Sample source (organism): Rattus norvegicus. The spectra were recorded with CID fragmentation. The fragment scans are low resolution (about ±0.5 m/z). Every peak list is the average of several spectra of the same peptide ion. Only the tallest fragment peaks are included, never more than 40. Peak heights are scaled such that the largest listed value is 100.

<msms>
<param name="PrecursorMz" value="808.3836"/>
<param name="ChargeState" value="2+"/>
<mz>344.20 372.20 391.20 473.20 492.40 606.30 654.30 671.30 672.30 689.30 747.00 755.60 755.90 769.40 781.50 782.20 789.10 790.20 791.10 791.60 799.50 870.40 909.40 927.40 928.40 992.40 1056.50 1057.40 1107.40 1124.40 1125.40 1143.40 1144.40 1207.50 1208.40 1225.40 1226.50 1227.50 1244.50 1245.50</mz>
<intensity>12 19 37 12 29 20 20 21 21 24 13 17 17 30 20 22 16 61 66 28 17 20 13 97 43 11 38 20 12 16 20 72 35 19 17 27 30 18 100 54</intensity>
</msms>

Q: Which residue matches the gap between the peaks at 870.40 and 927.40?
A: Between the peaks lies a gap of 57.00, matching glycine (G), for which the residue mass is 57.02.

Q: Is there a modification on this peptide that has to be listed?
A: The answer is no.

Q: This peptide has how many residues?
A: The peptide is 15 residues long.

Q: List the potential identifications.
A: TGNVTSEGTYNTPFK, 99%

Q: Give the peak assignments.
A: 391.20 is y3, 492.40 is y4, 606.30 is y5, 769.40 is y6, 870.40 is y7, 927.40 is y8, 1056.50 is y9, 1143.40 is y10, 1244.50 is y11, 372.20 is b4, 473.20 is b5, 689.30 is b7, 1124.40 is b11, 1225.40 is b12, 909.40 is y8-H2O, 1125.40 is y10-H2O, 671.30 is b7-H2O, 992.40 is b10-H2O, 1107.40 is b11-NH3, 1207.50 is b12-H2O, 344.20 is a4, 799.50 is parent-H2O++, 928.40 is y8 iso1, 1057.40 is y9 iso1, 1144.40 is y10 iso1, 1208.40 is b12-H2O iso1, 1245.50 is y11 iso1

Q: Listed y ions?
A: y3, y4, y5, y6, y7, y8, y9, y10 and y11.